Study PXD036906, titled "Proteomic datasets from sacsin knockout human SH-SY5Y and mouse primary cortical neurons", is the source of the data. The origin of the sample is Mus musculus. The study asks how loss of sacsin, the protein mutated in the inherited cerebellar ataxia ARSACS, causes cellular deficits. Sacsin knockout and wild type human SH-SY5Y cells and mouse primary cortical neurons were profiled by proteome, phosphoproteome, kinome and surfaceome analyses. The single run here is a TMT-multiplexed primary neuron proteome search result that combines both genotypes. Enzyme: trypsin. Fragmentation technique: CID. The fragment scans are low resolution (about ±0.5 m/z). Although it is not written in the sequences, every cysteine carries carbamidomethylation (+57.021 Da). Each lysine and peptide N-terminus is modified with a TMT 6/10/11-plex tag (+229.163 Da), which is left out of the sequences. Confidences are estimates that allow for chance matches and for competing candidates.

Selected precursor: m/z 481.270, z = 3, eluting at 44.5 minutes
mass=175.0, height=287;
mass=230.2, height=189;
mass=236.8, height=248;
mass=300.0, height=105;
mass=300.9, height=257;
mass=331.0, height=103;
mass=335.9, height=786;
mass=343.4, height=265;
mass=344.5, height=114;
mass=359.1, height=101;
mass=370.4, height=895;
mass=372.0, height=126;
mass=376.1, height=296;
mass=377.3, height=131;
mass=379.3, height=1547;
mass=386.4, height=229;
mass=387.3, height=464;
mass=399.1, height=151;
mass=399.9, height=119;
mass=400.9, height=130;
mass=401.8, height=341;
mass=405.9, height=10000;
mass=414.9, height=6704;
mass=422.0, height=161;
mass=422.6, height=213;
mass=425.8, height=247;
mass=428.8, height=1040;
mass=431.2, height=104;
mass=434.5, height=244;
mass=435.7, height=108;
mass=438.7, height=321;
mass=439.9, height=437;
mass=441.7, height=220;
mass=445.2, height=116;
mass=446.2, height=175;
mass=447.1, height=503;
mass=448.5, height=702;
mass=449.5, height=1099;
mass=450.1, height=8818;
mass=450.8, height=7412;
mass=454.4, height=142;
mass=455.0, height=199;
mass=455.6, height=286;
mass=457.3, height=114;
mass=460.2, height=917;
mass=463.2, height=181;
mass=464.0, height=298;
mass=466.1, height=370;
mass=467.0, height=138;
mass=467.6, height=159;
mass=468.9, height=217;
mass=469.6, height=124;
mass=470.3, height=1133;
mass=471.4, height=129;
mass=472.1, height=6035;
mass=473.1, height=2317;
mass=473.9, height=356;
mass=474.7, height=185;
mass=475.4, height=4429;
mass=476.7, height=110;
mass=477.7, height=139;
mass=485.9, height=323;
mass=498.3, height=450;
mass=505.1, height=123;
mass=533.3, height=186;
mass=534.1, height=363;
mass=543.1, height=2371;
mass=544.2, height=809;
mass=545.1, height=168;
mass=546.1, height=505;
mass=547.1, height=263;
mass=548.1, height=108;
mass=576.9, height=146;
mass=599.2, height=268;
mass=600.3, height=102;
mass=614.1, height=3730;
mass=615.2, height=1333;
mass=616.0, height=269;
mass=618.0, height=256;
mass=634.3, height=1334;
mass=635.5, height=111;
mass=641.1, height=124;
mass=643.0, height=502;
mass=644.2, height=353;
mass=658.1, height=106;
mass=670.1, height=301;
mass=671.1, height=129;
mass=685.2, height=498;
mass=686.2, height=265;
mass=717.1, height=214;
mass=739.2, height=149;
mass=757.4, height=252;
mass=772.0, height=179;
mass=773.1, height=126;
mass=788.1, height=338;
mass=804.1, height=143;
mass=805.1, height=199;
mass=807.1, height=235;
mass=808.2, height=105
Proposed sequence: AGLQASAAAPEAR
Reliability: 99%
Not ruled out: none found
Modified residues: only the fixed ones | Intensity explained: 64% | Cleavages seen: 6 of 12 | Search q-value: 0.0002 | Taxon: Mus musculus | Observed mass: 1440.788 Da | Order not shown by the fragments: A1-Q4, A5-S6, P10-A12
What each peak is: y1 = 175.0, b6-H2O^2+ = 370.4, b6^2+ = 379.3, b7-H2O^2+ = 405.9, b7^2+ = 414.9, b8^2+ = 450.1, y4 = 472.1, y4 isotope = 473.1, parent-H2O^3+ = 475.4, y5 = 543.1, y5 isotope = 544.2, b4 = 599.2, b4 isotope = 600.3, y6 = 614.1, y6 isotope = 615.2, b12^2+ = 634.3, y7 = 685.2, y7 isotope = 686.2, b6 = 757.4